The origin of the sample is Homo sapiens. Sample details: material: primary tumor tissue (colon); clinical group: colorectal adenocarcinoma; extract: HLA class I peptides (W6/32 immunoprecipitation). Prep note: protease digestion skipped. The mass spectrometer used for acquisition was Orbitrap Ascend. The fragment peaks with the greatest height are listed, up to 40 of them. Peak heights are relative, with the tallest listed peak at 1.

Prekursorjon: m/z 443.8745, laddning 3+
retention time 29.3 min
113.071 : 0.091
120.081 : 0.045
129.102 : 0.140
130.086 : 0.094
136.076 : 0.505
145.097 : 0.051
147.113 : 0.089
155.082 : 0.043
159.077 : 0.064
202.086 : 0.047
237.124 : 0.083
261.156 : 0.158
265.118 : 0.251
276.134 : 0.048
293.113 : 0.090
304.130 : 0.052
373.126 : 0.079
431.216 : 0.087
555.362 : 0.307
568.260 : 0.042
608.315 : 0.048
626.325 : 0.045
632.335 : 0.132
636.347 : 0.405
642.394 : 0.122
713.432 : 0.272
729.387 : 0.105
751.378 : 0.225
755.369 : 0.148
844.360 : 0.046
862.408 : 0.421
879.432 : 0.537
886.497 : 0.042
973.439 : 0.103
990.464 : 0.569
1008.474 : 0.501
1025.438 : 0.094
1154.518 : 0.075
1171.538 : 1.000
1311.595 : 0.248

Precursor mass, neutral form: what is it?
Neutral mass = 3 × (m/z − 1.00728) = 1328.602 Da.

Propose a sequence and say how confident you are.
1) GTYEQDGRFEK: 99%

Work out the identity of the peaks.
147.113 -> y(1); 636.347 -> y(5); 751.378 -> y(6); 879.432 -> y(7); 1008.474 -> y(8); 1171.538 -> y(9); 159.077 -> b(2); 129.102 -> y(1)-H2O; 130.086 -> y(1)-NH3; 862.408 -> y(7)-NH3; 431.216 -> y(7)-H2O²⁺; 990.464 -> y(8)-H2O; 1154.518 -> y(9)-NH3; 304.130 -> b(3)-H2O; 237.124 -> internal TY-CO; 265.118 -> internal TY; 293.113 -> internal YE; 120.081 -> imm F; 136.076 -> imm Y

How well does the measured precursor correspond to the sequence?
Taking 443.8738 as the calculated m/z, the error equals +1.5 ppm.

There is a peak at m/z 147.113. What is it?
m/z 147.113 is due to y(1), that is, the last residue (K), charge 1+.

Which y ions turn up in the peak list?
y1, y5, y6, y7, y8 and y9.

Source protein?
Zinc finger protein 396 (ZNF396, Q96N95), residues 230 to 240.